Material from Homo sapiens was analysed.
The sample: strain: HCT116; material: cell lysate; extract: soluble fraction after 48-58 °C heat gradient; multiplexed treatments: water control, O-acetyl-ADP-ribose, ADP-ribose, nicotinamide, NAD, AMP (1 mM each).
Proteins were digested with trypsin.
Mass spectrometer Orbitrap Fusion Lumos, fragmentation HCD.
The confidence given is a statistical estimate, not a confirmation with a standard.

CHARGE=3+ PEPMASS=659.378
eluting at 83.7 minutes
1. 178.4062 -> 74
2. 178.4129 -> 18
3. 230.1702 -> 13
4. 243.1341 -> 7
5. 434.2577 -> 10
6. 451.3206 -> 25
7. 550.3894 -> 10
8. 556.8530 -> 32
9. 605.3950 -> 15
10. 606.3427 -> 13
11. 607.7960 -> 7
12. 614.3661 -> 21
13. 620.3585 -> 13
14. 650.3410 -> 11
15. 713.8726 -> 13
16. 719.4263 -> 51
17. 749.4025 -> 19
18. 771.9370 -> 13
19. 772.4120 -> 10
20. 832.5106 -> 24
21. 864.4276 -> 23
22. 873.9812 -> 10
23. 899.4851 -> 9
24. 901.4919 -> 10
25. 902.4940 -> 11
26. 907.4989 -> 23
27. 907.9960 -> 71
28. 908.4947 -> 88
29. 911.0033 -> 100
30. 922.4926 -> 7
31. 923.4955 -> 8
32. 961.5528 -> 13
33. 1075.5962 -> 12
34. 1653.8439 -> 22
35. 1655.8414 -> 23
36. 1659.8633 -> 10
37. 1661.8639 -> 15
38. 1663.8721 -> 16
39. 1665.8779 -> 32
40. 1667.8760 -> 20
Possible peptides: no peptide assigned
Measured neutral mass: 1975.112 Da